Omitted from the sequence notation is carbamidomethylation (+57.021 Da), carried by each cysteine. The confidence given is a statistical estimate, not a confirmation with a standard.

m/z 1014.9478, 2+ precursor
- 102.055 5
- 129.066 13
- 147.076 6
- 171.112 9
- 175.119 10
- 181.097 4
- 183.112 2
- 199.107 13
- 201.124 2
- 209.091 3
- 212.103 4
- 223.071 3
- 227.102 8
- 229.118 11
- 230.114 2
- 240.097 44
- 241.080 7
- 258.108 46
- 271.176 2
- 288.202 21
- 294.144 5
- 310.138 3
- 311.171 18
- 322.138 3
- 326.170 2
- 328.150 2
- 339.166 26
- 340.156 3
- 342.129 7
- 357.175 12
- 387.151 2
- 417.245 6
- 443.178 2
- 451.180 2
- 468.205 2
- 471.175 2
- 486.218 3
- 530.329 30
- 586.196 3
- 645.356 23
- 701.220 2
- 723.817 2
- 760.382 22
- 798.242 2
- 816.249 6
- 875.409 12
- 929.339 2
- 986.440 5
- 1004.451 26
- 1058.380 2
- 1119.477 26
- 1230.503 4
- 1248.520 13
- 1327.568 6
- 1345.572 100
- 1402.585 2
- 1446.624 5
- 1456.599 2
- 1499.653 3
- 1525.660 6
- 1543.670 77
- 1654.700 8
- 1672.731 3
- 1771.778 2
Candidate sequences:
1) EQVEPTPEDEDDDIELR, probability 0.99
PTMs: none
Chemical formula: C83H129N21O38
Monoisotopic mass: 2027.8807 Da
Precursor error: +0.2 ppm
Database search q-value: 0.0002
Measured neutral mass: 2027.881 Da
Order not shown by the fragments: E1-Q2
Explained peaks:
a1: 102.055
internal-PT-CO: 171.112
y1: 175.119
internal-PT-H2O: 181.097
internal-PT: 199.107
internal-VE-CO: 201.124
internal-EP-H2O: 209.091
internal-EP: 227.102
internal-VE: 229.118
a2: 230.114
b2-H2O: 240.097
b2-NH3: 241.080
b2: 258.108
y2-NH3: 271.176
y2: 288.202
internal-EPT-H2O: 310.138
internal-VEP: 326.170
internal-EPT: 328.150
b3-H2O: 339.166
internal-PED: 342.129
b3: 357.175
y3: 417.245
internal-TPED: 443.178
b4-H2O: 468.205
internal-PEDE: 471.175
b4: 486.218
y4: 530.329
internal-PEDED: 586.196
y5: 645.356
internal-PEDEDD: 701.220
y12++: 723.817
y6: 760.382
y7: 875.409
y8-H2O: 986.440
y8: 1004.451
y9: 1119.477
y10-H2O: 1230.503
y10: 1248.520
y11-H2O: 1327.568
y11: 1345.572
y12: 1446.624
y13-H2O: 1525.660
y13: 1543.670
y14-H2O: 1654.700
y15: 1771.778

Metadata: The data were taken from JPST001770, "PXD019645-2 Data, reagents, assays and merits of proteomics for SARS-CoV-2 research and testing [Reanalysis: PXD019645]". Protease: trypsin. The mass spectrometer was Orbitrap Fusion Lumos.